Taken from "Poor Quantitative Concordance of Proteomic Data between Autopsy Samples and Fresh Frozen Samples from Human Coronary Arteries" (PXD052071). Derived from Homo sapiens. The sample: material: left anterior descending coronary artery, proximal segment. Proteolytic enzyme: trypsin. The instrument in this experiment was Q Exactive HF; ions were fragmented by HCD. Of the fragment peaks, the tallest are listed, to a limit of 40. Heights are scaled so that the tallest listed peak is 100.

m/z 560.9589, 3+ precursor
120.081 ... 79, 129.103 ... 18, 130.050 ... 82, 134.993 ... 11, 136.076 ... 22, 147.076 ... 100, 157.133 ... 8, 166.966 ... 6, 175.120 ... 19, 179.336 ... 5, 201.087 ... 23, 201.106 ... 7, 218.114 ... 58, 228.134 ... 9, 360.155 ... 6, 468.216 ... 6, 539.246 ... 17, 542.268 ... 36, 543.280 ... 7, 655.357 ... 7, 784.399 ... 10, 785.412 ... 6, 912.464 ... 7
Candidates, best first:
  EEINALVQELGFYR | 0.90
PTMs: none
Chemical formula: C76H117N19O24
Monoisotopic mass: 1679.8519 Da
Share of listed intensity explained: 37%
Residues the ladder does not order: E1-V7, G11-Y13
Ions assigned: 175.120 -> y1 | 542.268 -> y4 | 655.357 -> y5 | 784.399 -> y6 | 912.464 -> y7 | 468.216 -> b4-H2O | 539.246 -> b5-H2O | 120.081 -> imm F | 136.076 -> imm Y